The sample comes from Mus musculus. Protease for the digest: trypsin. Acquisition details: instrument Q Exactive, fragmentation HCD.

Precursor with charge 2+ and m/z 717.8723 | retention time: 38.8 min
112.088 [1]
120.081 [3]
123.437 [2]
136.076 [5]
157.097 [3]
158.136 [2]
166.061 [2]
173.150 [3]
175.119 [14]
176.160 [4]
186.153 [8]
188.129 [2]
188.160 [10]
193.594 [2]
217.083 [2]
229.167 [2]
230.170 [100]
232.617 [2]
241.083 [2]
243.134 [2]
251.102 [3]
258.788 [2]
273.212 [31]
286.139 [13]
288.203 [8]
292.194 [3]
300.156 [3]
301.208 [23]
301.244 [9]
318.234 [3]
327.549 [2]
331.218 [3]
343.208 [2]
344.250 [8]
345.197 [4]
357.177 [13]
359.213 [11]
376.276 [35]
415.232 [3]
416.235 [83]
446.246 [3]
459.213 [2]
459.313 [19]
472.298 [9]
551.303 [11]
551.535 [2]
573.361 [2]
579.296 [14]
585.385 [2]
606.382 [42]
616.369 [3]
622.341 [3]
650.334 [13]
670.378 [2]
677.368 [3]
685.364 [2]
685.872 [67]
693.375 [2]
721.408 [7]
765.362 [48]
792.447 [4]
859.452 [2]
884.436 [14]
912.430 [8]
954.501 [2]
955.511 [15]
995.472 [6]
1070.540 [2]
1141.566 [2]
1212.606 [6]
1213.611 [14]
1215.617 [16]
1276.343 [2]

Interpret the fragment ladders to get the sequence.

With a charge of 2+, the precursor at m/z 717.8723 amounts to 1433.730 Da as a neutral molecule.

b series from the N-terminal end, starting value H+ (1.007):
b1 301.208: +300.201 = A with the terminal +229.16
b2 416.235: +115.027 = D
b3 579.296: +163.061 = Y
b4 650.334: +71.038 = A
b5 765.362: +115.028 = D
b6 912.430: +147.068 = F
Going from the last b ion to the whole peptide (MH+ minus water): 504.30 = possibly K(+229.16) + M(+15.99) (order not shown)

These steps get as far as (tmt)-ADYADF<504.30>, leaving the gaps open.

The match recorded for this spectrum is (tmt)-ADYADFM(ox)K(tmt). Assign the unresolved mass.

The gap of 504.30 is M(ox)K(tmt), calculated 504.293.
The whole peptide comes to 1433.727 Da, against 1433.730 measured.

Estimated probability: 0.99
Ions assigned:
* 230.170 = whole tag
* 416.235 = b2+
* 685.872 = precursor-CH4SO++
* 765.362 = b5+
* 606.382 = y3-CH4SO+
* 376.276 = y1+
* 273.212 = a1+
* 301.208 = b1+
* 459.313 = y2-CH4SO+
* 955.511 = y6-CH4SO+
* 579.296 = b3+
* 884.436 = a6+
* 650.334 = b4+
* 551.303 = a3+
* 912.430 = b6+
* 721.408 = y4-CH4SO+
* 995.472 = b7-CH4SO+
* 136.076 = immonium Y
* 792.447 = y5-CH4SO+
* 622.341 = a4+
* 120.081 = immonium F
* 1070.540 = y7-CH4SO+
* 670.378 = y3+